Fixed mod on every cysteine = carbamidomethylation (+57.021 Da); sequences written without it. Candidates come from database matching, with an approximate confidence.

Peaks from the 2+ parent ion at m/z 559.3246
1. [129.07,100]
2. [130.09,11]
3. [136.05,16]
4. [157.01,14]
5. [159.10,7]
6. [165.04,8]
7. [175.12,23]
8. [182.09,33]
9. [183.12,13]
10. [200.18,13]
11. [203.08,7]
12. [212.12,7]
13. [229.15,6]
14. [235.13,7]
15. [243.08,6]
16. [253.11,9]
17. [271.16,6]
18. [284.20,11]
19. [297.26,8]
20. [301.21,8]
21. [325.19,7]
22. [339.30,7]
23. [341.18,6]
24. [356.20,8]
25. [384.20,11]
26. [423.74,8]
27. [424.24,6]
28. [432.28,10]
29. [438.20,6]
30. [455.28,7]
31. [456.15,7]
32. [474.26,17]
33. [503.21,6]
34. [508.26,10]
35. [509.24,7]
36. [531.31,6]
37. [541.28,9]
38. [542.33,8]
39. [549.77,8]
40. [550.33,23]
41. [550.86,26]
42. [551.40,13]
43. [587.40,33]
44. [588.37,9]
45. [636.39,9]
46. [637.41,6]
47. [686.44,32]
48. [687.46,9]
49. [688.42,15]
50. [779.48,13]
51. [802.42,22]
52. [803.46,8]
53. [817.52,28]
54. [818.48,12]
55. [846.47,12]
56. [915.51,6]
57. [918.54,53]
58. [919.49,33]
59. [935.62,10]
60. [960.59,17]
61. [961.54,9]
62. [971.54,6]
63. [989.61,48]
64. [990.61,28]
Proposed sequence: KATMVLAVER (secure)
PTMs: none
Calculated mass: 1116.6325 Da
Share of listed intensity explained: 46%
What each peak is:
1. [129.07,100] "unknown"
2. [130.09,11] "unknown"
3. [136.05,16] "unknown"
4. [157.01,14] "unknown"
5. [159.10,7] "unknown"
6. [165.04,8] "unknown"
7. [175.12,23] "y1"
8. [182.09,33] "b2-H2O"
9. [183.12,13] "unknown"
10. [200.18,13] "b2"
11. [203.08,7] "unknown"
12. [212.12,7] "unknown"
13. [229.15,6] "unknown"
14. [235.13,7] "unknown"
15. [243.08,6] "unknown"
16. [253.11,9] "unknown"
17. [271.16,6] "unknown"
18. [284.20,11] "b3-NH3"
19. [297.26,8] "unknown"
20. [301.21,8] "b3"
21. [325.19,7] "unknown"
22. [339.30,7] "unknown"
23. [341.18,6] "unknown"
24. [356.20,8] "unknown"
25. [384.20,11] "unknown"
26. [423.74,8] "unknown"
27. [424.24,6] "unknown"
28. [432.28,10] "b4"
29. [438.20,6] "unknown"
30. [455.28,7] "unknown"
31. [456.15,7] "unknown"
32. [474.26,17] "y4"
33. [503.21,6] "unknown"
34. [508.26,10] "unknown"
35. [509.24,7] "unknown"
36. [531.31,6] "b5"
37. [541.28,9] "unknown"
38. [542.33,8] "unknown"
39. [549.77,8] "unknown"
40. [550.33,23] "precursor-H2O^2"
41. [550.86,26] "unknown"
42. [551.40,13] "unknown"
43. [587.40,33] "y5"
44. [588.37,9] "y5 iso1"
45. [636.39,9] "unknown"
46. [637.41,6] "unknown"
47. [686.44,32] "y6"
48. [687.46,9] "y6 iso1"
49. [688.42,15] "unknown"
50. [779.48,13] "unknown"
51. [802.42,22] "unknown"
52. [803.46,8] "unknown"
53. [817.52,28] "y7"
54. [818.48,12] "y7 iso1"
55. [846.47,12] "unknown"
56. [915.51,6] "a9"
57. [918.54,53] "y8"
58. [919.49,33] "y8 iso1"
59. [935.62,10] "unknown"
60. [960.59,17] "unknown"
61. [961.54,9] "unknown"
62. [971.54,6] "y9-H2O"
63. [989.61,48] "y9"
64. [990.61,28] "y9 iso1"

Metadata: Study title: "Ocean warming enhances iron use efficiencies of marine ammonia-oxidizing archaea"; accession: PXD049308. The biological source of the sample is Nitrosopumilus maritimus SCM1. The study asks how growth temperature and iron availability interact to shape iron requirements and iron use efficiency in the marine ammonia-oxidizing archaeon Nitrosopumilus maritimus SCM1. Cultures were grown at 23, 27 and 32 °C under low-iron (250 nM) and high-iron (1.25 µM) conditions, and whole-cell proteomes were compared. Recorded for this sample: strain: SCM1; material: whole cells; medium: trace metal clean medium with 1 mM ammonia. Protein cleavage by trypsin. The data come from Orbitrap Fusion. The fragment scans are low resolution (about ±0.5 m/z).